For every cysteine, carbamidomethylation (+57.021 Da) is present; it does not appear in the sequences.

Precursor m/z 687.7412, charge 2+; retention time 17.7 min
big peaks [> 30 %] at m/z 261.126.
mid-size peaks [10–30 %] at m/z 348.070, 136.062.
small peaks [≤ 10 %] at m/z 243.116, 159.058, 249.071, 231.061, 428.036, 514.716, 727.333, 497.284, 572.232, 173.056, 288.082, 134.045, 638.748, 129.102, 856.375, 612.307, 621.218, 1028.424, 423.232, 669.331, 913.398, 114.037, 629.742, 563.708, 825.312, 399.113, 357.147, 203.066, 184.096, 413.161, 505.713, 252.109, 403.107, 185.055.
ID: KRET(ph)DDEGDDD (0.99)
Mods: phosphorylation on T4
Theoretical neutral mass: 1373.4620 Da
Intensity explained: 16%
Cleavages seen: 3 of 10
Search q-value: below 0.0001
Protein's organism: Macaca mulatta
Residues whose order the peaks leave open: K1-D6, E7-D9
Marked peaks: 134.045 -> y1, 249.071 -> y2, 825.312 -> b6, 413.161 -> b6²⁺, 563.708 -> b9²⁺, 621.218 -> b10²⁺, 231.061 -> y2-H2O, 403.107 -> y4-H2O, 497.284 -> b4-H3PO4, 612.307 -> b5-H3PO4, 727.333 -> b6-H3PO4, 856.375 -> b7-H3PO4, 913.398 -> b8-H3PO4, 1028.424 -> b9-H3PO4, 514.716 -> b9-H3PO4²⁺, 572.232 -> b10-H3PO4²⁺, 638.748 -> prec-H3PO4²⁺

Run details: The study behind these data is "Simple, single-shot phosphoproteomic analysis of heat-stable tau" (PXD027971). Organisms in this study: Macaca mulatta and Rattus norvegicus. Experimental condition: material: dorsolateral prefrontal cortex; time: 28.6 years of age; age group: aged; extract: heat-stable fraction, TiO2 phosphopeptide enrichment. Enzyme used for proteolysis: trypsin. The experiment used Q Exactive as its mass spectrometer.